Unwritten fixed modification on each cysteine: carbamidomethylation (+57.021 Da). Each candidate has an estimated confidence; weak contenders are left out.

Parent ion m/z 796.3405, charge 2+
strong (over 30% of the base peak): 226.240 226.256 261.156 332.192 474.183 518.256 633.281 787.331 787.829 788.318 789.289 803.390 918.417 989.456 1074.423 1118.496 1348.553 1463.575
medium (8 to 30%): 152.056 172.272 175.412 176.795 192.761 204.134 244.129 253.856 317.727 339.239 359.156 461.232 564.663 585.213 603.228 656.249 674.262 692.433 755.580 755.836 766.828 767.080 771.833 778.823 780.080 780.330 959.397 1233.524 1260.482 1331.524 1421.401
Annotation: [(204.13, "y2 +GK"), (261.16, "y3 +G"), (332.19, "y4 +A"), (461.23, "y5 +E"), (518.26, "y6 +G"), (633.28, "y7 +D"), (803.39, "y9 +GL"), (918.42, "y10 +D"), (989.46, "y11 +A"), (1118.50, "y12 +E"), (1233.52, "y13 +D"), (1348.55, "y14 +D"), (1463.58, "y15 +D"), (244.13, "b2 +KD"), (359.16, "b3 +D"), (474.18, "b4 +D"), (603.23, "b5 +E"), (674.26, "b6 +A"), (789.29, "b7 +D"), (959.40, "b9 +GL"), (1074.42, "b10 +D"), (1260.48, "b12 +GE"), (1331.52, "b13 +A"), (585.21, "b5-H2O"), (656.25, "b6-H2O"), (787.33, "prec-H2O^2"), (787.83, "prec-NH3^2")]
Rank 1: KDDDEADGLDGEAGGK (confidence 99%)
Modified residues: none
Monoisotopic mass: 1590.6645 Da
Mass error: +1.2 ppm
Bonds covered: 13 of 15
Peptide ends: one end was not made by the enzyme

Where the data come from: Sample organism: Arabidopsis thaliana. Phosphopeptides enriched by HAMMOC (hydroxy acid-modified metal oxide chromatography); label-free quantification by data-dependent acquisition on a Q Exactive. The sample: strain: Col-0; genotype: wild type; material: root; treatment: abscisic acid (ABA); dose: 50 µM; time: 0 min; extract: phosphopeptide enrichment (HAMMOC). The proteins were cleaved with trypsin. Measured on Q Exactive (HCD).